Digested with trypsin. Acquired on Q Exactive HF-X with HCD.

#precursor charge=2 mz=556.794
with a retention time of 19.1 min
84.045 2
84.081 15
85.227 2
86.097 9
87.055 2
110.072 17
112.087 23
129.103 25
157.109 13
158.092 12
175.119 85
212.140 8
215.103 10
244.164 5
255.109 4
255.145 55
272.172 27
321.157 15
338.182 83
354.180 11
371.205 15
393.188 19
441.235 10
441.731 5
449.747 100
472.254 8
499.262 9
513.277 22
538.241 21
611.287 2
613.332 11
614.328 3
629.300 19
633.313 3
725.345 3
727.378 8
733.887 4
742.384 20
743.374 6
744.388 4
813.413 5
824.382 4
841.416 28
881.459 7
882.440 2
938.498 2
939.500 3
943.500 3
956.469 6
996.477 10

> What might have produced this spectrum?
VDRIENNPR - secure, 99%

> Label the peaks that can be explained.
y7(2+) 449.747
y1 175.119
y2-NH3 255.145
b7 841.416
y2 272.172
imm. R-NH3 112.087
int(RIEN) 513.277
y6 742.384
y5 629.300
b3 371.205
y1-H2O 157.109
y1-NH3 158.092
b5 613.332
b3-NH3 354.180
y8-NH3 996.477
y7-NH3(2+) 441.235
b2 215.103
imm. L/I 86.097
b6 727.378
y7-NH3 881.459
y5-H2O 611.287
imm. N 87.055
imm. E-H2O 84.045

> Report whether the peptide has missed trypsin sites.
Missed cleavage count: 1; located after R3.